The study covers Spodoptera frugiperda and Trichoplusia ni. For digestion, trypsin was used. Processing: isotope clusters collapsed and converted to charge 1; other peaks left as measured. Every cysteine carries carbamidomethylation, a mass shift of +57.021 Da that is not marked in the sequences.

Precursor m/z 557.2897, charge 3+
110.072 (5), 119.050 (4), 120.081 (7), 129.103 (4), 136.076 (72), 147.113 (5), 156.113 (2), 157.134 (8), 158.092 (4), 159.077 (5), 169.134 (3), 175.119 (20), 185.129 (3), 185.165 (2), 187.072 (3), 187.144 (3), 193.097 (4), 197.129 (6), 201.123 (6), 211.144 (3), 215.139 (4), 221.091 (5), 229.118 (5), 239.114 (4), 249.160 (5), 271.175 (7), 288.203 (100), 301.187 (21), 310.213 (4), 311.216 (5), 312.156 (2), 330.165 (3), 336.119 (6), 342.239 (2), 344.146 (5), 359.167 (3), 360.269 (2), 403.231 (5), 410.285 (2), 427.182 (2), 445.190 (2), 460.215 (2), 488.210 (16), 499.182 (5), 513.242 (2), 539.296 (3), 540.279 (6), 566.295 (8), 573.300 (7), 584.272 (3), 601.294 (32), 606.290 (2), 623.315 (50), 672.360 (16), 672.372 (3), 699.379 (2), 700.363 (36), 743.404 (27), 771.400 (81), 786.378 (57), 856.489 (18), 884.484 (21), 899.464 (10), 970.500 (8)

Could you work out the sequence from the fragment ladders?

The neutral mass of the precursor (m/z 557.2897, 3+) is 1668.847 Da.

From a start of water plus a proton (19.018), the y ions read from the C-terminal end:
y1 175.119: +156.101 = R
y2 288.203: +113.084 = L/I
y3 403.231: +115.028 = D
y4 566.295: +163.064 = Y
y5 623.315: +57.020 = G
y6 786.378: +163.063 = Y
y7 899.464: +113.086 = L/I
y8 970.500: +71.036 = A
Gap from the last y ion to MH+: 699.35 = a gap, not read here

Starting from a proton (1.007), the b series reads from the N-terminus:
b? 359.167: +358.160 = a gap, not read here
b? 488.210: +129.043 = E
b? 601.294: +113.084 = L/I
b? 700.363: +99.069 = V
b? 771.400: +71.037 = A
b? 884.484: +113.084 = L/I

That gives <358.160>ELVALYGYDLR; these steps do not settle the rest. I and L are not distinguished.

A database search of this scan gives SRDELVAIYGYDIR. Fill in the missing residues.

358.160 Da is SRD, whose residues add up to 358.160.
The peptide's calculated mass is 1668.847 Da.

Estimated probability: 0.99
Identified fragments:
175.12  y1
288.20  y2
403.23  y3
566.30  y4
623.32  y5
786.38  y6
899.46  y7
970.50  y8
359.17  b3
488.21  b4
601.29  b5
700.36  b6
771.40  b7
884.48  b8
158.09  y1-NH3
271.18  y2-NH3
606.29  y5-NH3
584.27  b5-NH3
460.22  a4
573.30  a5
672.37  a6
743.40  a7
856.49  a8
157.13  int. AI-CO
185.13  int. AI
193.10  int. YG-CO
201.12  int. DI-CO
221.09  int. YG
229.12  int. DI
336.12  int. GYD
499.18  int. YGYD
136.08  Imm-Y